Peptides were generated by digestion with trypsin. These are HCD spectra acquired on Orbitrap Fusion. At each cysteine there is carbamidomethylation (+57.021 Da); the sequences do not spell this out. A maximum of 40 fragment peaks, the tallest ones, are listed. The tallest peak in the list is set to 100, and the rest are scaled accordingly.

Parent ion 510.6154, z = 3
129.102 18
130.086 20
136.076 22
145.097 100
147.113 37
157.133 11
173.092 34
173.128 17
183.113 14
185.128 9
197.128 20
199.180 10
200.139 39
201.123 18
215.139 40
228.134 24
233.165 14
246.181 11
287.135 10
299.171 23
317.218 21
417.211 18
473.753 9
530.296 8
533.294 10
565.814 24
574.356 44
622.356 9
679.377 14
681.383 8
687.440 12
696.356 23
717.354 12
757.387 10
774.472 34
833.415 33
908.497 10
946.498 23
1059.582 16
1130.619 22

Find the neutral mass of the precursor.
1528.824 Da, found by subtracting 1.00728 from the m/z and multiplying the difference by 3.

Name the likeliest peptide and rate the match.
TANIALLHYTDGIK, 99%

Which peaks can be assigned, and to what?
y1-H2O 129.102; y1-NH3 130.086; imm Y 136.076; a2 145.097; y1 147.113; int(IA-CO) 157.133; b2 173.092; int(IA) 185.128; int(NI-CO) 200.139; int(NI) 228.134; b3 287.135; int(ANI) 299.171; y3 317.218; y7++ 417.211; y8++ 473.753; y9++ 530.296; y5 533.294; y10++ 565.814; y11++ 622.356; y12++ 679.377; y6 696.356; y7 833.415; y8 946.498; y9 1059.582; y10 1130.619